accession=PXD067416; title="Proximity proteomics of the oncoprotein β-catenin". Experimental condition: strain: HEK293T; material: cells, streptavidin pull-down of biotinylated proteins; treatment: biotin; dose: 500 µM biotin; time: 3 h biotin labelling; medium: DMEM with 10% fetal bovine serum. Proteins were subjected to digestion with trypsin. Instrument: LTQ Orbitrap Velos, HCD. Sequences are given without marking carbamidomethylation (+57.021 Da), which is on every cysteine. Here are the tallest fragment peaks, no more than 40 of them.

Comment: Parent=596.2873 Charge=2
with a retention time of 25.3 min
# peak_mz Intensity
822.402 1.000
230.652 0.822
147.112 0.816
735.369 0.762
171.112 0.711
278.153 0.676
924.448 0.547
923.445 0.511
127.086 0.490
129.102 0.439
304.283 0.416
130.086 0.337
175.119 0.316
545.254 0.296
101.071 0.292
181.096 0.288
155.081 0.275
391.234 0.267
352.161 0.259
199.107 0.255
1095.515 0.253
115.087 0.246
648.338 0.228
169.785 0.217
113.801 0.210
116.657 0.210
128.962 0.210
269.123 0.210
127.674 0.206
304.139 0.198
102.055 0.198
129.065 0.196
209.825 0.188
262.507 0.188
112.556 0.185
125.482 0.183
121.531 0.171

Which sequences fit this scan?
GGGPTSSEQIMK (99%)

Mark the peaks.
imm. Q: 101.071
imm. E: 102.055
y1-H2O: 129.102
y1-NH3: 130.086
y1: 147.112
b4: 269.123
y2: 278.153
b5-H2O: 352.161
y3: 391.234
y5: 648.338
y6: 735.369
y7: 822.402
y8: 923.445
y8 M+1: 924.448

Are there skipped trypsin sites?
Zero.

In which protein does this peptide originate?
Apoptosis regulator BAX (BAX, Q07812), residues 10 to 21.

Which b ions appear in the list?
b4.